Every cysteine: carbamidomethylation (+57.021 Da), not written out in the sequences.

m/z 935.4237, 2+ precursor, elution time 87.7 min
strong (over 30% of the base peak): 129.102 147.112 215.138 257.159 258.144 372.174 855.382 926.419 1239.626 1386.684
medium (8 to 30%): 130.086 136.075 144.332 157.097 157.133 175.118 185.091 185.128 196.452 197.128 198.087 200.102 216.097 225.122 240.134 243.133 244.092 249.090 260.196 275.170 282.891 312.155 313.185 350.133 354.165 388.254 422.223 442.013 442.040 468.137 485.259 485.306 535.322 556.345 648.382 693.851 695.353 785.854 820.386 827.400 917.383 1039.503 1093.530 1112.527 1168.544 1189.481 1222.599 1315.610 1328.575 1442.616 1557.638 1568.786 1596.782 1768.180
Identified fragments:
147.112,y1 +K
275.170,y2 +Q
388.254,y3 +I
535.322,y4 +F
695.353,y5 +C
855.382,y6 +C
926.419,y7 +A
1039.503,y8 +L
1168.544,y9 +E
1328.575,y10 +C
1442.616,y11 +N
1557.638,y12 +D
185.128,b2 +IA
313.185,b3 +Q
129.102,y1-18
130.086,y1-17
257.159,y2-18
258.144,y2-17
157.133,a2
468.137,internal CCF
Ranking:
1. IAQDNCELACCFIQK (90%)
Modifications: only the fixed ones
Calculated mass: 1868.8219 Da
Error: +5.8 ppm
Backbone bonds with an ion: 13 of 14
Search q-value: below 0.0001
Protein match: CCR4-NOT transcription complex subunit 1 (CNOT1, A0A671VCP4)
Protein positions: 1475-1489
Neutral mass: 1868.833 Da
Residues whose order the peaks leave open: I1-A2
Apparently also in the isolation window: EIEIFPAERDDAPIQK/2 at m/z 935.98, with b2 243.133, b3 372.174, b4 485.259, y4 485.306, y5 556.345, y11 1239.626, b11 1315.610, b14 1596.782

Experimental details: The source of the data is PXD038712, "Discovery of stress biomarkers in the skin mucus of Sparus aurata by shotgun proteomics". Sample from Sparus aurata. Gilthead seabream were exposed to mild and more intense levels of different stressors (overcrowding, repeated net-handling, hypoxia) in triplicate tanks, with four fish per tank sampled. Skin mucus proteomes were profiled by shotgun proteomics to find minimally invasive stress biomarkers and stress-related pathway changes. Sample conditions: material: skin mucus; treatment: repeated net-handling. Enzyme: trypsin. Instrument = Q Exactive.